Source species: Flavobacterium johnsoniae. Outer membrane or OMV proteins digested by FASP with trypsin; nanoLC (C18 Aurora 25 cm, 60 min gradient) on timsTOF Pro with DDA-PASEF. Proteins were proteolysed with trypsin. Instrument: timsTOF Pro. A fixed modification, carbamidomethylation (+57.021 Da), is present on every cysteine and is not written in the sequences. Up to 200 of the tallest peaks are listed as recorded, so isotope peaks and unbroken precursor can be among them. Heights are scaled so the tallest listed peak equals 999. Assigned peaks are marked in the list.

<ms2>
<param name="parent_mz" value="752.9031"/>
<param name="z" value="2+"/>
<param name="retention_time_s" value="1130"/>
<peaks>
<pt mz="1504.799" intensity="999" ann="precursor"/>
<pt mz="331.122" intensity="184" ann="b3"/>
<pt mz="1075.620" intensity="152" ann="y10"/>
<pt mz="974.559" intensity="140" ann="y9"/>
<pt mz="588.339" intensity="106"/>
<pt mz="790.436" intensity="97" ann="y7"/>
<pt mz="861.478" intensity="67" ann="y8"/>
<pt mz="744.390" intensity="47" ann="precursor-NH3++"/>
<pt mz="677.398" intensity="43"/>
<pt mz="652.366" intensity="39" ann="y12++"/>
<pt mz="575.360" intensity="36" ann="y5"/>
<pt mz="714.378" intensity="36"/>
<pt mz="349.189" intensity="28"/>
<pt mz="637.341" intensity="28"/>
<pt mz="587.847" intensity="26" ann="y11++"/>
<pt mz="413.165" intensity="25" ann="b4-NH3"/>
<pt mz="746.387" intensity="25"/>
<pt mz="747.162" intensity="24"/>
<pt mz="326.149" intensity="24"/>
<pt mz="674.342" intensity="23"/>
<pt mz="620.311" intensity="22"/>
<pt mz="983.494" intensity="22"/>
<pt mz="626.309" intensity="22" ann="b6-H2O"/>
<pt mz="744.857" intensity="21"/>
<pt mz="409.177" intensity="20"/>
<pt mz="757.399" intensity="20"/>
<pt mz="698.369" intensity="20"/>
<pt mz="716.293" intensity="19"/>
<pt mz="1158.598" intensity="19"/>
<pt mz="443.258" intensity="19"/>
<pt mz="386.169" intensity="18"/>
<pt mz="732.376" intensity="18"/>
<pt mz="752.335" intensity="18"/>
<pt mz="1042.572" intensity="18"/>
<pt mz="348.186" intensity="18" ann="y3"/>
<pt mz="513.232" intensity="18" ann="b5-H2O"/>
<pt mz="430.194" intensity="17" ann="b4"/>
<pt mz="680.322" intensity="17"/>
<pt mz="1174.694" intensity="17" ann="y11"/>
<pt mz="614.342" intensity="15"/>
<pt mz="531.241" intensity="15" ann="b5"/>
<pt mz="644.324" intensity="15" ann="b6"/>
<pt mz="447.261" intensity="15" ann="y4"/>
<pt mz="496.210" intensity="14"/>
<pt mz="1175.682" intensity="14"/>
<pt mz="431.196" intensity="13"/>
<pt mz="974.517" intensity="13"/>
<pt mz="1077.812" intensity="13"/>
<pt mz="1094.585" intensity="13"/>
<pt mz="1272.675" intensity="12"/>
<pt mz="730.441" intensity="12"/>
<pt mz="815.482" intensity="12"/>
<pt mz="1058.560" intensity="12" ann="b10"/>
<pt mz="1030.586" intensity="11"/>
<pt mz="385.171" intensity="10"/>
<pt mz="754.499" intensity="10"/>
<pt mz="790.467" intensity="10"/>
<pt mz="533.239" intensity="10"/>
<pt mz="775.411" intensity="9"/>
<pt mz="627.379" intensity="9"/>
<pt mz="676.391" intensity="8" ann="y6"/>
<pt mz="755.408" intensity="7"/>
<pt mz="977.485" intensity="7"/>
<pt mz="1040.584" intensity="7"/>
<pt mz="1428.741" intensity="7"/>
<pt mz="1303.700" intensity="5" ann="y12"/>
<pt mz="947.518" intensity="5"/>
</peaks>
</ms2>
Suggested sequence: SNEVTLANTKVNSK
Match confidence: 99%
Runners-up: -
Theoretical neutral mass: 1503.7893 Da | Matched intensity: 70% | Cleavages seen: 10 of 13 | Neutral mass: 1503.792 Da